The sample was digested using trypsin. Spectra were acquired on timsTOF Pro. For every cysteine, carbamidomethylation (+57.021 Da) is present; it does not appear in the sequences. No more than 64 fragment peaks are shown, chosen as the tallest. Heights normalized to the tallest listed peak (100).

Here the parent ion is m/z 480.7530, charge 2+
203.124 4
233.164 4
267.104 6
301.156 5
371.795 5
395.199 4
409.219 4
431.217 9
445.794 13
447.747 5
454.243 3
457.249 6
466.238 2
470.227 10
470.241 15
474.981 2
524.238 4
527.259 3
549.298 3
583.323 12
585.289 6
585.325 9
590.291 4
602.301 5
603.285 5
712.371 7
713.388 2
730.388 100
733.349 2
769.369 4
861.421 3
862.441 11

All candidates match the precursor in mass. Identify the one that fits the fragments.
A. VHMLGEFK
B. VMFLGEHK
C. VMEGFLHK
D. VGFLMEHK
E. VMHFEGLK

The answer is B, VMFLGEHK. b and y ions matched: 2 for A, 5 for B, 3 for C, 2 for D and 3 for E.

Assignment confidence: 98%
Assignments:
* 470.241 = y4
* 583.323 = y5
* 730.388 = y6
* 861.421 = y7
* 431.217 = y7^2+
* 395.199 = y3-H2O
* 712.371 = y6-H2O
* 203.124 = a2